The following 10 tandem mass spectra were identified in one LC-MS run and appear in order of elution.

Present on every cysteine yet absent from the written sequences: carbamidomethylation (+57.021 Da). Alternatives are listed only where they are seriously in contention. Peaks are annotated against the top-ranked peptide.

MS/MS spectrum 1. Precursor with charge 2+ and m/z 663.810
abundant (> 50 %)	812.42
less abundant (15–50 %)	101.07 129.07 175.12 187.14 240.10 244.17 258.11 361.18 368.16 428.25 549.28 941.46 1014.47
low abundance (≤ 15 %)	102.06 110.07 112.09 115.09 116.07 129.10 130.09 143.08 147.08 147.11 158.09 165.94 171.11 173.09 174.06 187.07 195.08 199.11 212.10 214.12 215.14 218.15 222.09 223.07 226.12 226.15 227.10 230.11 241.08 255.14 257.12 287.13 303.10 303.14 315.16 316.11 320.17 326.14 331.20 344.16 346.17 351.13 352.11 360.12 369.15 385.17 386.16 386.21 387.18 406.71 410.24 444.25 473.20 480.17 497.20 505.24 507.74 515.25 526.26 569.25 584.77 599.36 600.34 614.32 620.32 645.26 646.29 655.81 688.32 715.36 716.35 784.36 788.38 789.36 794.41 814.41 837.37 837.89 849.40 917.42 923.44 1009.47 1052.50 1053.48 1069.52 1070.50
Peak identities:
ion	m/z
y1+	147.11
y2+	244.17
y3+	331.20
y4+	428.25
y6+	614.32
y7+	715.36
y8+	812.42
y8++	406.71
y9+	941.46
y10+	1069.52
b2+	258.11
b3+	386.16
y1-H2O+	129.10
y1-NH3+	130.09
y2-H2O+	226.15
y4-H2O+	410.24
y8-H2O+	794.41
y9-H2O+	923.44
y10-H2O++	526.26
b2-H2O+	240.10
b2-NH3+	241.08
b3-H2O+	368.16
b4-H2O+	497.20
a1+	102.06
a2+	230.11
internal-PT-CO	171.11
internal-GE	187.07
internal-PT	199.11
internal-EP	227.10
internal-QQ	257.12
internal-EPTG	385.17
internal-PTGEPS	569.25
immonium Q	101.07
Proposed peptide: Q(deam)QQEPTGEPSPK [good, 90%]; else QQ(deam)QEPTGEPSPK [speculative, 5%]
Explained intensity: 52%
Species: Homo sapiens

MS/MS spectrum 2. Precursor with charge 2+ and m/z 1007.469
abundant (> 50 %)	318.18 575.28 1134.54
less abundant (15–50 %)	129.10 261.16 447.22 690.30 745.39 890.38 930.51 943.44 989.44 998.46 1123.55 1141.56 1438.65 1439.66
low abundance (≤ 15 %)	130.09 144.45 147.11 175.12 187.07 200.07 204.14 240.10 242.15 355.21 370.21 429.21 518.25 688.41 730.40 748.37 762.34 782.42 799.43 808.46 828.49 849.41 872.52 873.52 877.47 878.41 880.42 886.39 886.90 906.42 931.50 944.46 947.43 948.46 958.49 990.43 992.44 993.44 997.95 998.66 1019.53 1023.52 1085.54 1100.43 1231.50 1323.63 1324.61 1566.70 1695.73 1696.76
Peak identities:
ion	m/z
y1+	147.11
y2+	204.14
y3+	261.16
y4+	318.18
y5+	447.22
y6+	518.25
y7+	575.28
y8+	690.30
y10+	890.38
y13+	1231.50
y17++	886.39
b2+	242.15
b3+	370.21
b6+	782.42
b9+	1123.55
b11+	1323.63
b12+	1438.65
b14+	1566.70
b15+	1695.73
y1-H2O+	129.10
y1-NH3+	130.09
y5-H2O+	429.21
precursor-H2O++	997.95
precursor-NH3++	998.46
internal-DA	187.07
b12+ M+1	1439.66
Proposed peptide: LQQQQRPEDAEDGAEGGGK selected as M+1 [good, 90%]
Explained intensity: 54%
Species: Homo sapiens

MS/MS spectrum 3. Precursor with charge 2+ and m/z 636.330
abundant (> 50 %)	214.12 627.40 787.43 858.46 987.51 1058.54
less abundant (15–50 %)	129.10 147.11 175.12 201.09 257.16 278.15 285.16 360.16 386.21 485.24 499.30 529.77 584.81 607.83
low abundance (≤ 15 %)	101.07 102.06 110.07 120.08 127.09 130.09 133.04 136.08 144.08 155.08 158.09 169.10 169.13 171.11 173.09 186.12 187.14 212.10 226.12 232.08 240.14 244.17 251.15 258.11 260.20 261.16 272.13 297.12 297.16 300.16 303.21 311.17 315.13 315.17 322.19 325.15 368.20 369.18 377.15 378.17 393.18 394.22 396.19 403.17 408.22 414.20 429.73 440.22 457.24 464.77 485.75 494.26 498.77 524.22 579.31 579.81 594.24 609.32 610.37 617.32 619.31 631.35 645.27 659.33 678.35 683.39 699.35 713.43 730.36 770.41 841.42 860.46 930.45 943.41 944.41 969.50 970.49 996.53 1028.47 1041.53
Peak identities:
ion	m/z
y1+	147.11
y2+	303.21
y5+	627.40
y6+	787.43
y6++	394.22
y7+	858.46
y7++	429.73
y8+	987.51
y8++	494.26
y9+	1058.54
y9++	529.77
y10++	579.31
b3+	214.12
b4+	285.16
b5+	414.20
b7+	645.27
y1-H2O+	129.10
y1-NH3+	130.09
y5-NH3+	610.37
y8-H2O+	969.50
y8-NH3+	970.49
b5-H2O+	396.19
a3+	186.12
a4+	257.16
a5+	386.21
internal-VA	171.11
internal-AE-CO	173.09
internal-AE	201.09
internal-PN	212.10
internal-AC	232.08
internal-AEA	272.13
internal-VAE	300.16
immonium E	102.06
immonium C(cam)	133.04
y10++ M+1	579.81
Proposed peptide: GGVAEACPNIRK [firm, 99%]
Explained intensity: 65%
Species: Homo sapiens

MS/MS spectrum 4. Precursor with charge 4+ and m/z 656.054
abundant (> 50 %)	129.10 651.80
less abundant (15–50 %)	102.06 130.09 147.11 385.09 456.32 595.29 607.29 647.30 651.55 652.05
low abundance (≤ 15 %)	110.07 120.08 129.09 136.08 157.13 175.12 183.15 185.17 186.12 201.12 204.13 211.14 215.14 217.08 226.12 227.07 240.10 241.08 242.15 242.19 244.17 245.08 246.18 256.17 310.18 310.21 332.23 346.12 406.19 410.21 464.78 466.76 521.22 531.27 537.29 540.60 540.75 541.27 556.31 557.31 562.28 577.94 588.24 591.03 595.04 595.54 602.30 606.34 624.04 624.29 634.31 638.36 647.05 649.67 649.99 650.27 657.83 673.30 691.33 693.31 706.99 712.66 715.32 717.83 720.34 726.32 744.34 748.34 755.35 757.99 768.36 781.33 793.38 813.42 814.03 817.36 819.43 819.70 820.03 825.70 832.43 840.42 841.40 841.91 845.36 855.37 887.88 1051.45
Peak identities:
ion	m/z
y1+	147.11
y3+	332.23
y5+	562.28
y6+	691.33
y7+	819.43
y7++	410.21
y8++	466.76
y9++	531.27
y12++	717.83
y14+++	540.60
y18+++	712.66
y19+++	755.35
y20++++	595.04
b2+	245.08
b6+	744.34
b14++	845.36
b21+++	825.70
y1-H2O+	129.10
y1-NH3+	130.09
b2-H2O+	227.07
b6-H2O+	726.32
b7-H2O+	855.37
b9-H2O++	521.22
a1+	102.06
a2+	217.08
precursor-H2O++++	651.55
precursor-NH3++++	651.80
precursor-NH3++++ M+1	652.05
Proposed peptide: EDLKEEEEGKEEDEIKEDDGKK [firm, 99%]
Explained intensity: 51%
Species: Homo sapiens

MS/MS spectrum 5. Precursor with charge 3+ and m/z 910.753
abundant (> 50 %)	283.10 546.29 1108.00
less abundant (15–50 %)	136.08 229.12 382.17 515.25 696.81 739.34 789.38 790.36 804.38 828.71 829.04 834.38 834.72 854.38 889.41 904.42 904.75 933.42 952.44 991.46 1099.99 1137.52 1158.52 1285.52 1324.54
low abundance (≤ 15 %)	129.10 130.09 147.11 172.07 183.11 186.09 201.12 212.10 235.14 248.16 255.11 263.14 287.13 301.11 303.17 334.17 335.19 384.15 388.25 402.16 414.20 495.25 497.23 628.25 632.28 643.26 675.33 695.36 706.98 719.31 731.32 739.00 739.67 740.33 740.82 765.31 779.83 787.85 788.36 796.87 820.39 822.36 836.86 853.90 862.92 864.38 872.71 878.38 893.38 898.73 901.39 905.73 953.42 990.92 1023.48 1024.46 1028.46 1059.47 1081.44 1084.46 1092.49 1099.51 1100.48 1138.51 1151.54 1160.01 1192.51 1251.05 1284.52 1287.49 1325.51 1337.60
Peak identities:
ion	m/z
y1+	147.11
y2+	248.16
y3+	335.19
y5+	546.29
y6+	675.33
y7+	789.38
y8+	952.44
y9+	1023.48
y10+	1137.52
y16++	933.42
y18++	1059.47
y19++	1108.00
y20++	1158.52
y22++	1251.05
y22+++	834.38
b2+	229.12
b4+	414.20
b5+	515.25
b8+	864.38
b12++	696.81
b13++	740.33
b14++	796.87
b15++	853.90
b16++	889.41
b19++	1092.49
y1-H2O+	129.10
y1-NH3+	130.09
y19-NH3++	1099.51
b5-H2O+	497.23
b13-H2O++	731.32
b14-H2O++	787.85
b14-NH3++	788.36
a2+	201.12
precursor-H2O+++	904.42
precursor-NH3+++	904.75
internal-GQ	186.09
internal-PN	212.10
internal-GQT	287.13
internal-DGQ	301.11
immonium Y	136.08
y22+++ M+1	834.72
Proposed peptide: LDGQTPHDERQDSINAYNEPNSTK selected as M+1 [good, 90%]
Explained intensity: 50%
Species: Homo sapiens

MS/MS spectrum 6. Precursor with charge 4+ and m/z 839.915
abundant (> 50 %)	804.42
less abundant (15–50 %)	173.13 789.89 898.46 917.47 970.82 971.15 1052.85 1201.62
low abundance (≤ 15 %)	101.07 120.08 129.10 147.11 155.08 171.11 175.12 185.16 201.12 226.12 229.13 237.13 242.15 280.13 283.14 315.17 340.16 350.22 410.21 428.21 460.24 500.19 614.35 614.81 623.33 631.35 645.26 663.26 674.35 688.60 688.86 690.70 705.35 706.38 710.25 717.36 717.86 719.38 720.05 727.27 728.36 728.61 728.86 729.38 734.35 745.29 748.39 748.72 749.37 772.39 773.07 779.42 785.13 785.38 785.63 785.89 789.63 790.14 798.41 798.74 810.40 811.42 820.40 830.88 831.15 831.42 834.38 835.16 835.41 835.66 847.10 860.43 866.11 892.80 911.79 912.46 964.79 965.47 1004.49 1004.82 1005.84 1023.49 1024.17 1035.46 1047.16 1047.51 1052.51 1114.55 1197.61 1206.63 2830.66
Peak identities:
ion	m/z
y1+	175.12
y14++	674.35
y16++	779.42
y19+++	623.33
y23+++	719.38
y24+++	748.39
y26+++	804.42
y27+++	847.10
y28+++	866.11
y29+++	898.46
y30+++	917.47
y31+++	970.82
y32+++	1004.49
y33+++	1023.49
y34+++	1052.51
y34++++	789.63
b2+	201.12
y26-NH3++	1197.61
b5-H2O+	428.21
b7-H2O+	645.26
a2+	173.13
precursor-H2O++++	835.16
precursor-NH3++++	835.41
internal-GP	155.08
internal-LG	171.11
internal-QP	226.12
internal-PGQ	283.14
internal-GPGQ	340.16
immonium Q	101.07
y24+++ M+1	748.72
precursor-NH3++++ M+1	835.66
y31+++ M+1	971.15
y32+++ M+1	1004.82
y34+++ M+1	1052.85
Proposed peptide: TVSGTCGPGQPASSSGGPGRPISGSVSSARPLGSSR selected as M+1 [good, 85%]
Explained intensity: 62%
Species: Homo sapiens

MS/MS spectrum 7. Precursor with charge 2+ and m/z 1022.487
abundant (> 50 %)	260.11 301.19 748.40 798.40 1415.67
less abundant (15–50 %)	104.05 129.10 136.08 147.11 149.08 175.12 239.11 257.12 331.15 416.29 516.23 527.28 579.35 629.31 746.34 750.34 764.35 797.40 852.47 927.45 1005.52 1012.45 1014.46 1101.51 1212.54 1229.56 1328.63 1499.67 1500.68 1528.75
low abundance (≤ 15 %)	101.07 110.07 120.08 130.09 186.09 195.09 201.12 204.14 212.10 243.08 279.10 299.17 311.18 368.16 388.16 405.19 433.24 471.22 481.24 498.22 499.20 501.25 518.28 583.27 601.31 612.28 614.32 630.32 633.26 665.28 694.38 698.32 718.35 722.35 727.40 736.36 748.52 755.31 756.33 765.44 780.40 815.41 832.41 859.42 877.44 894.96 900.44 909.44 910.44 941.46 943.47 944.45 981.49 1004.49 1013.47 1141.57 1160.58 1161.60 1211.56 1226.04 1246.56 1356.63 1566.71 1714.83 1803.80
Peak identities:
ion	m/z
y1+	147.11
y2+	204.14
y3+	301.19
y5+	527.28
y6+	614.32
y8+	798.40
y9+	927.45
y10+	1014.46
y11+	1101.51
y12+	1229.56
y13+	1328.63
y14+	1415.67
y15+	1528.75
b2+	260.11
b3+	331.15
b4+	388.16
b5+	516.23
b6+	629.31
b8+	815.41
b9+	943.47
y1-H2O+	129.10
y1-NH3+	130.09
y8-H2O+	780.40
y9-H2O+	909.44
y12-H2O+	1211.56
y12-NH3+	1212.54
b2-NH3+	243.08
b5-H2O+	498.22
b5-NH3+	499.20
b6-NH3+	612.28
b7-H2O+	698.32
b8-H2O+	797.40
b15-H2O+	1499.67
b15-NH3+	1500.68
precursor-H2O++	1013.47
internal-GQ	186.09
internal-IS	201.12
internal-QAG	257.12
internal-GQI	299.17
immonium Q	101.07
immonium M	104.05
Proposed peptide: MQAGQISVQSSEPSSPEPGK [firm, 99%]
Explained intensity: 55%
Species: Homo sapiens

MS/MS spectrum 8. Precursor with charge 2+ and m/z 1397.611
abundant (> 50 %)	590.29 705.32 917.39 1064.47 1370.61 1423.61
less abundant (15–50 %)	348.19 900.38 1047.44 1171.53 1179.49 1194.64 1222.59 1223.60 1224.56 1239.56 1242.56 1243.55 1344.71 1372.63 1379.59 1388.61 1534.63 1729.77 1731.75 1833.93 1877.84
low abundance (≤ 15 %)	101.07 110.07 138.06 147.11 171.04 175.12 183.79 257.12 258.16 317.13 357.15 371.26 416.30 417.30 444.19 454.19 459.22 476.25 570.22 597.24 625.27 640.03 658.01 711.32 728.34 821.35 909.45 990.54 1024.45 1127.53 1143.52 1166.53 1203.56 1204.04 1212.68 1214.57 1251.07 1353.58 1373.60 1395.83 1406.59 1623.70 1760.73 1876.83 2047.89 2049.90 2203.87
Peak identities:
ion	m/z
y1+	147.11
y3+	348.19
y4+	476.25
y5+	590.29
y6+	705.32
y8+	917.39
y9+	1064.47
y10+	1179.49
y12+	1423.61
y18+	2047.89
y18++	1024.45
b3+	317.13
b12+	1171.53
b13+	1242.56
b14+	1370.61
b17+	1729.77
b18+	1876.83
y4-NH3+	459.22
y8-NH3+	900.38
y9-NH3+	1047.44
y12-NH3+	1406.59
y13-NH3+	1534.63
b8-H2O+	728.34
b14-NH3+	1353.58
a12+	1143.52
a13+	1214.57
precursor-NH3++	1388.61
internal-GQA	257.12
internal-NQN	357.15
internal-PDDNQ	570.22
immonium Q	101.07
immonium H	110.07
b18+ M+1	1877.84
Proposed peptide: MGQAGSTISNSHAQPFDFPDDNQNSK selected as M+1 [good, 90%]
Explained intensity: 67%
Species: Homo sapiens

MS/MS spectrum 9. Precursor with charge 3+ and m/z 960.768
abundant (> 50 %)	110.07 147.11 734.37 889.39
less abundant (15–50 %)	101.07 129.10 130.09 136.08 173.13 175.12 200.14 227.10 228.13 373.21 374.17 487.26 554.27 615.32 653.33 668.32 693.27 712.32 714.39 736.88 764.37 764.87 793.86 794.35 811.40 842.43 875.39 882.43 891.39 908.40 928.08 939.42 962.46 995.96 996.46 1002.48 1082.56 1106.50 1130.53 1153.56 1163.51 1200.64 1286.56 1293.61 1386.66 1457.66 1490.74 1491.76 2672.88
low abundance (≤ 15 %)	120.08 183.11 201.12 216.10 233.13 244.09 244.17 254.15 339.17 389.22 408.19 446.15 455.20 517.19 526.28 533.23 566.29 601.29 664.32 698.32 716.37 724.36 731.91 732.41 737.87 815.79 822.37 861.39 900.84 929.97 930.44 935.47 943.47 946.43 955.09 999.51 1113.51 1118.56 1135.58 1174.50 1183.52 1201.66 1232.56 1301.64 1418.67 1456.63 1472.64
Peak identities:
ion	m/z
y1+	147.11
y3+	373.21
y4+	533.23
y5+	693.27
y7+	889.39
y8+	1002.48
y9+	1130.53
y10+	1293.61
y17++	1106.50
y18++	1163.51
y21+++	908.40
b3+	254.15
b5+	554.27
b6+	668.32
b11+	1286.56
b12++	712.32
b13++	793.86
b14++	875.39
b15++	939.42
b16++	995.96
y1-NH3+	130.09
y9-NH3+	1113.51
a2+	129.10
a5+	526.28
internal-GPYH	455.20
internal-PVCC	517.19
immonium Q	101.07
immonium H	110.07
immonium Y	136.08
b16++ M+1	996.46
Proposed peptide: VGPYHNPQETYHYYQLPVCCPEK selected as M+1 [good, 90%]
Explained intensity: 41%
Species: Homo sapiens

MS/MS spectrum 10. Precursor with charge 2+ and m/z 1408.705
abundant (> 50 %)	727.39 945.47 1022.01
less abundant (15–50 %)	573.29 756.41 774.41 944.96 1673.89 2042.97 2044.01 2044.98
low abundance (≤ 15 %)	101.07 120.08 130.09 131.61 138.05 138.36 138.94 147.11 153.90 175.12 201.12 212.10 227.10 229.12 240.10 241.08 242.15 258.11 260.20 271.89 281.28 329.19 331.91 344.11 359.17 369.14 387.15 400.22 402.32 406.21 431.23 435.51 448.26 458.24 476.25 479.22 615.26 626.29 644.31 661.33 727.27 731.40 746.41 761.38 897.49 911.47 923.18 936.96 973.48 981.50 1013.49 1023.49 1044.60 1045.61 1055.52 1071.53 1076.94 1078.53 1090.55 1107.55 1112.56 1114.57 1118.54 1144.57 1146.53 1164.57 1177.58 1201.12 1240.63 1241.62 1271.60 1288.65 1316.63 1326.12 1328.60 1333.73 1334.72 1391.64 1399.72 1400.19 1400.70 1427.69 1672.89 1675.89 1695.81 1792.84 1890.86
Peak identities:
ion	m/z
y1+	175.12
y3+	329.19
y7+	727.39
y9+	897.49
y12+	1112.56
y13+	1240.63
y20++	944.96
y21++	973.48
y22+	2042.97
y22++	1022.01
y23++	1078.53
b5+	476.25
b7+	661.33
b8+	774.41
y22-NH3++	1013.49
b5-H2O+	458.24
b7-NH3+	644.31
b8-H2O+	756.41
b10-NH3+	911.47
a8+	746.41
precursor-H2O++	1399.72
precursor-NH3++	1400.19
internal-PN	212.10
internal-EQ-H2O	240.10
internal-LQ	242.15
internal-EQ	258.11
internal-GPFG	359.17
internal-TGLQ	400.22
internal-PGPPG	406.21
immonium Q	101.07
immonium F	120.08
y20++ M+1	945.47
precursor-NH3++ M+1	1400.70
Proposed peptide: GFTGLQGLPGPPGPNGEQGSAGIPGPFGPR [good, 90%]
Explained intensity: 59%
Species: Homo sapiens

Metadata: Derived from Homo sapiens. Conditions of this sample: material: cell line; strain: A2780. Protease: trypsin. The fragments were produced by HCD.